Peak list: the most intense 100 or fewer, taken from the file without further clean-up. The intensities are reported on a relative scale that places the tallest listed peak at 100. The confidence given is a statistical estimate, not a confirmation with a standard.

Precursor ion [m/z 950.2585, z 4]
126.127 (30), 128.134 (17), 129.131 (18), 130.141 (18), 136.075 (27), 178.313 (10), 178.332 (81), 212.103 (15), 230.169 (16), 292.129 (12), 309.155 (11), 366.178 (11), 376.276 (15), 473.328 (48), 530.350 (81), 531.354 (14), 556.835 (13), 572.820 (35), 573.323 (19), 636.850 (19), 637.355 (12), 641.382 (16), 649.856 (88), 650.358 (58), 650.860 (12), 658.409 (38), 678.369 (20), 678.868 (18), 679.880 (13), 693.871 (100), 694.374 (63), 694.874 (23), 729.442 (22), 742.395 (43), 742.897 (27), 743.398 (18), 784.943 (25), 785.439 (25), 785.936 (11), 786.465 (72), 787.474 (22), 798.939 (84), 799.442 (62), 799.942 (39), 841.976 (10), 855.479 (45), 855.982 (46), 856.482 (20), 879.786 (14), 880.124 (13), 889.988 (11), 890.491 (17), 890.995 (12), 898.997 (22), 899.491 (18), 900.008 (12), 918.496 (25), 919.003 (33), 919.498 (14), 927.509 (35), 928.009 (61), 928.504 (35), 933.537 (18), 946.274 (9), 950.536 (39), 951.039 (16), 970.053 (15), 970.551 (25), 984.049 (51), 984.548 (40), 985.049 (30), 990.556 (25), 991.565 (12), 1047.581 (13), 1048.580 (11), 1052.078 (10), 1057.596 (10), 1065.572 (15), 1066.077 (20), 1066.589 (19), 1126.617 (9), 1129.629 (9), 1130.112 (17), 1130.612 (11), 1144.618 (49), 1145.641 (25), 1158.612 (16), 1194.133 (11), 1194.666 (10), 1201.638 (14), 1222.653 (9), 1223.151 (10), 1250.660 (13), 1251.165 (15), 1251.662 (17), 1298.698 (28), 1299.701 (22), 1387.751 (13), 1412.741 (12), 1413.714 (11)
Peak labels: 376.276 is y1 +K(tmt); 473.328 is y2 +P; 530.350 is y3 +G; 658.409 is y4 +Q; 729.442 is y5 +A; 786.465 is y6 +G; 933.537 is y7 +F; 990.556 is y8 +G; 1047.581 is y9 +G; 1144.618 is y10 +P; 572.820 is y10^2+; 1201.638 is y11 +G; 1298.698 is y12 +P; 649.856 is y12^2+; 678.369 is y13^2+ +G; 1412.741 is y14 +G; 556.835 is b7^2+; 636.850 is b8^2+ +C(cam); 693.871 is b9^2+ +N; 742.395 is b10^2+ +P; 798.939 is b11^2+ +I; 855.479 is b12^2+ +I; 898.997 is b13^2+ +S; 927.509 is b14^2+ +G; 984.049 is b15^2+ +L; 1065.572 is b16^2+ +Y; 1250.660 is b21^2+; 641.382 is y4-NH3; 889.988 is b13-H2O^2+; 890.491 is b13-NH3^2+; 918.496 is b14-H2O^2+; 919.003 is b14-NH3^2+; 212.103 is int(NP); 292.129 is int(YQ); 309.155 is int(GPGP); 366.178 is int(PGPGG); 136.075 is Imm-Y; 230.169 is intact tag; 126.127 is reporter ion; 128.134 is reporter ion; 129.131 is reporter ion; 130.141 is reporter ion; 531.354 is y3 M+1; 573.323 is y10^2+ M+1; 637.355 is b8^2+ M+1; 650.358 is y12^2+ M+1; 650.860 is y12^2+ M+2; 678.868 is y13^2+ M+1; 694.374 is b9^2+ M+1; 694.874 is b9^2+ M+2; 742.897 is b10^2+ M+1; 743.398 is b10^2+ M+2; 787.474 is y6 M+1; 799.442 is b11^2+ M+1; 799.942 is b11^2+ M+2; 855.982 is b12^2+ M+1; 856.482 is b12^2+ M+2; 890.995 is b13-NH3^2+ M+1; 899.491 is b13^2+ M+1; 919.498 is b14-NH3^2+ M+1; 928.009 is b14^2+ M+1; 928.504 is b14^2+ M+2; 984.548 is b15^2+ M+1; 985.049 is b15^2+ M+2; 991.565 is y8 M+1; 1048.580 is y9 M+1; 1066.077 is b16^2+ M+1; 1251.165 is b21^2+ M+1; 1251.662 is b21^2+ M+2; 1299.701 is y12 M+1
Peptide candidates:
1. RK(tmt)ELEQVC(cam)NPIISGLYQGAGGPGPGGFGAQGPK(tmt) 98%
Mods: a TMT 6/10/11-plex tag on K2, carbamidomethylation on C8 and a TMT 6/10/11-plex tag on K33 | Elemental formula: C162[13C]8H271N45[15N]2O49S | Theoretical neutral mass: 3797.0089 Da | Mass error: -1.0 ppm | Matched intensity: 80% | Bonds covered: 24 of 32 | Protein: Heat shock 70 kDa protein 1A (HSPA1A, P0DMV8) | Protein positions: 596-628 | Observed mass: 3797.005 Da

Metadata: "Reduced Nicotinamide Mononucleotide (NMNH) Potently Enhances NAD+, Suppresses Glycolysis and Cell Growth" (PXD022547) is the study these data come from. The sample comes from Homo sapiens. Proteins extracted in 8 M urea, reduced, alkylated, trypsin digested 14 h, TMT sixplex labelled, pooled, desalted, HPLC fractionated; nano-LC-MS/MS on Orbitrap Fusion Lumos in data-dependent acquisition. Proteins were cut into peptides with trypsin. Measured on Orbitrap Fusion Lumos (HCD).